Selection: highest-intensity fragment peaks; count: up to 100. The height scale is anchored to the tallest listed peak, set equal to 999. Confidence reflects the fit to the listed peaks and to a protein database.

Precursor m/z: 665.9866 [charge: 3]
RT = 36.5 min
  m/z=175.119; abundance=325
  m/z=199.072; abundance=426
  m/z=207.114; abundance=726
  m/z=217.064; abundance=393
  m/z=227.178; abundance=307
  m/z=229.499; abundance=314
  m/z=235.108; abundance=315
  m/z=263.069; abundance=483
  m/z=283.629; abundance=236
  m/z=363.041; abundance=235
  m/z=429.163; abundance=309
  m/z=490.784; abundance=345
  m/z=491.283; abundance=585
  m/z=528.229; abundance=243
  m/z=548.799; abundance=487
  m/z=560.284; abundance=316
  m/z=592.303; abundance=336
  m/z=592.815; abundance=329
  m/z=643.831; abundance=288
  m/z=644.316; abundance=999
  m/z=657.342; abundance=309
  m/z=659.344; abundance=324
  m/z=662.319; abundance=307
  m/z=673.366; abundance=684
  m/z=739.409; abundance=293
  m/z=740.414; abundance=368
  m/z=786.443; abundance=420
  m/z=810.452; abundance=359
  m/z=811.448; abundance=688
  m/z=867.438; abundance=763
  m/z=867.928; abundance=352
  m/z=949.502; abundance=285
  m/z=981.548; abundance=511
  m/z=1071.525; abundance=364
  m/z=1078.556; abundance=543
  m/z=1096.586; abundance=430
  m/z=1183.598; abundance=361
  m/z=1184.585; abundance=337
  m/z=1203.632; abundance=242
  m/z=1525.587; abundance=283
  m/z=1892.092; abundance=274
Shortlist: {"M[+15.9949]DPDDTVKEYIQEAIGR": "strong"}
Formula: C84H134N22O32S; Theoretical neutral mass: 1994.9255 Da; Mass error: +6.2 ppm; Cleavages seen: 6 of 16; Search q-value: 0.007; Measured neutral mass: 1994.938 Da; Residues whose order the peaks leave open: M1-D2, P3-K8, Q12-G16
Interpreted peaks: y1 (175.12), b2-64 (199.07), b2 (263.07), PDDT internal (429.16), PDDTV internal (528.23), y6 (673.37), y7 (786.44), y15^2+ (867.44), y8 (949.50), y9 (1078.56)

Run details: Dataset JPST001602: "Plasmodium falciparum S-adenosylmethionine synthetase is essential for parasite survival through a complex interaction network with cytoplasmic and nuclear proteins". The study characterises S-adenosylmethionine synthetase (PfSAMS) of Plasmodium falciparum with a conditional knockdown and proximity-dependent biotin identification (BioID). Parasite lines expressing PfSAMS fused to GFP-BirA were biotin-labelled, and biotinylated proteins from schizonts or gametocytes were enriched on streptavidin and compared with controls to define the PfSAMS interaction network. The sample: organism: Plasmodium falciparum; strain: NF54; extract: streptavidin pull-down of biotinylated proteins; method: nanoLC-MS/MS Orbitrap Exploris 480 DDA positive mode. Proteolysis: trypsin. Fragmentation was carried out by HCD.